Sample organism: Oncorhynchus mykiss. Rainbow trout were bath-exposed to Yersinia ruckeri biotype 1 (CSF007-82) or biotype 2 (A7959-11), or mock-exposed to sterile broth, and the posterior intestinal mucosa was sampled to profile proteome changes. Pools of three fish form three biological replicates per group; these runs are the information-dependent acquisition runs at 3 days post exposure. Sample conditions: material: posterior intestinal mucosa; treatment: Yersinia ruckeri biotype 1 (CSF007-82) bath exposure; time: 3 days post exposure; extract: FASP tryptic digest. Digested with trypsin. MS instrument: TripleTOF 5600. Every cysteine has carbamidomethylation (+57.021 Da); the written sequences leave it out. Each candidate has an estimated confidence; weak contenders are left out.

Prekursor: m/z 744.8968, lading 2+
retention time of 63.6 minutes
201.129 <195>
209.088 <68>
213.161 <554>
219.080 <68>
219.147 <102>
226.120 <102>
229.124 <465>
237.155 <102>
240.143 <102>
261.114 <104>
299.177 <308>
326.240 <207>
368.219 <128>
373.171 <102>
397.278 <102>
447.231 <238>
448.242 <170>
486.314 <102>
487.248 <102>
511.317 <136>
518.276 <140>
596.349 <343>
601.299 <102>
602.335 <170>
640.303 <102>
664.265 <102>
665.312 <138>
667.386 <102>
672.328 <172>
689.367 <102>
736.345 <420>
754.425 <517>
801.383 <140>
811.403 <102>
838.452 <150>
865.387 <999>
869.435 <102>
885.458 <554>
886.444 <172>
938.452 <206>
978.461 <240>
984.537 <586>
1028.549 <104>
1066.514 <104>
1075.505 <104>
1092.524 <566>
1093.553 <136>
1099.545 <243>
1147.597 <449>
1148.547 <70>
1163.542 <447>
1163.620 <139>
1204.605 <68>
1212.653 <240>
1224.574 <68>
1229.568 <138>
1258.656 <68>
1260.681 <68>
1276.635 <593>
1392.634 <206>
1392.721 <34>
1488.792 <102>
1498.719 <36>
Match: VILANLEAM[Oxidation]AWNK
Probability correct: 99%
Modified residues: oxidation on M9
Molecular formula: C67H109N17O19S
Share of listed intensity explained: 38%
Bond coverage: 9 of 12
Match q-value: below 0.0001
Measured neutral mass: 1487.779 Da
Order not shown by the fragments: V1-I2, W11-K13
Annotated peaks: y3 +WNK = 447.231 | y4 +A = 518.276 | y5 +M[Oxidation] = 665.312 | y6 +A = 736.345 | y7 +E = 865.387 | y8 +L = 978.461 | y9 +N = 1092.524 | y10 +A = 1163.542 | y11 +L = 1276.635 | b2 +VI = 213.161 | b3 +L = 326.240 | b4 +A = 397.278 | b5 +N = 511.317 | y9-NH3 = 1075.505 | precursor = 1488.792